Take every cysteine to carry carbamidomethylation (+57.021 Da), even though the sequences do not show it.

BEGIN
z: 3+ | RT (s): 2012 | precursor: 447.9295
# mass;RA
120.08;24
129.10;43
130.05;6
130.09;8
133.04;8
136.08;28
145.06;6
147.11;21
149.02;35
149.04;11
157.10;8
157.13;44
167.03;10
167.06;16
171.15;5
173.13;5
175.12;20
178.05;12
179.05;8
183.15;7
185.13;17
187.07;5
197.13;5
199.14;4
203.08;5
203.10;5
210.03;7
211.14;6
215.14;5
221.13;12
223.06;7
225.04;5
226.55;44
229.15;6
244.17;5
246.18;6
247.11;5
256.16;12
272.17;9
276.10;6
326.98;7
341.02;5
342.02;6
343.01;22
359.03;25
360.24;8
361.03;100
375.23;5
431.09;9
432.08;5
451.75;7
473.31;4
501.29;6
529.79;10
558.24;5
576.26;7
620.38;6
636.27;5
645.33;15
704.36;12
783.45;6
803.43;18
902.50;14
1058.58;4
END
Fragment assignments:
147.11,y1 +K
576.26,y5
704.36,y6 +K
803.43,y7 +V
902.50,y8 +V
451.75,y8 2+
501.29,y9 2+ +V
1058.58,y10 +G
529.79,y10 2+
185.13,b2 +AL
129.10,y1-H2O
130.09,y1-NH3
558.24,y5-H2O
157.13,a2
256.16,int VGV
Best hit: ALVGVVVKENGEK
Probability correct: 0.99
Alternatives: none
Elemental formula: C59H104N16O19
Monoisotopic mass: 1340.7664 Da
Explained intensity: 28%
From protein: M18 family aminopeptidase (CBS1_02125, A0ABX5QQN0)
Residues: 129-141
Species: Fervidobacterium changbaicum
Precursor neutral mass: 1340.767 Da
Termini: one end was not made by the enzyme

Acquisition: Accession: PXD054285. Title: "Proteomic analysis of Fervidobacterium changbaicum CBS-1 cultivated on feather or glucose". Sample: Fervidobacterium changbaicum. Recorded for this sample: strain: CBS-1; genome: CP026721. Enzymatic digestion was performed using trypsin. Acquired on Orbitrap Exploris 480.